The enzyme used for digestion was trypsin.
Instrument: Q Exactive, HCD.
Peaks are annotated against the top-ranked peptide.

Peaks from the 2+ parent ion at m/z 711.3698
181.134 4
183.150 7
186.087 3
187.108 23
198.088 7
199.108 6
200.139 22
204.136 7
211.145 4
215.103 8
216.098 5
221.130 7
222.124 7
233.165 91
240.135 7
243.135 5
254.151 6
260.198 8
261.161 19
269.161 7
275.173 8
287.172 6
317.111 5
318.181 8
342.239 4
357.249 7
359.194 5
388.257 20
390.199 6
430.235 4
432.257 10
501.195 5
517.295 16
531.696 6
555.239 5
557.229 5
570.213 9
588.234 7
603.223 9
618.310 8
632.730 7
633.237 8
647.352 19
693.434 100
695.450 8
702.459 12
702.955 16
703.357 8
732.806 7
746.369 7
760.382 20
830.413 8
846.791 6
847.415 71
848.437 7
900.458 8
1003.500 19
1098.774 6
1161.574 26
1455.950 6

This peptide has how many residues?
15 amino acid residues.

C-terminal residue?
The residue is lysine (K).

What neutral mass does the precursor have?
The m/z less the proton mass (1.00728), all multiplied by 2, is 1420.725 Da.

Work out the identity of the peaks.
* 260.198 = y2 +LK
* 388.257 = y4 +GA
* 517.295 = y5 +E
* 703.357 = y7 +GE
* 760.382 = y8 +G
* 847.415 = y9 +S
* 1003.500 = y11 +GV
* 1161.574 = y13 +GT
* 261.161 = b2 +FI
* 318.181 = b3 +G
* 233.165 = a2
* 198.088 = internal GTG-H2O
* 216.098 = internal GTG

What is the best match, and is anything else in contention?
FIGTGVSGGEEGALK
Chance of being right: 99%
Lower-ranked matches: none in contention

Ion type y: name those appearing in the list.
y2, y4, y5, y7, y8, y9, y11 and y13.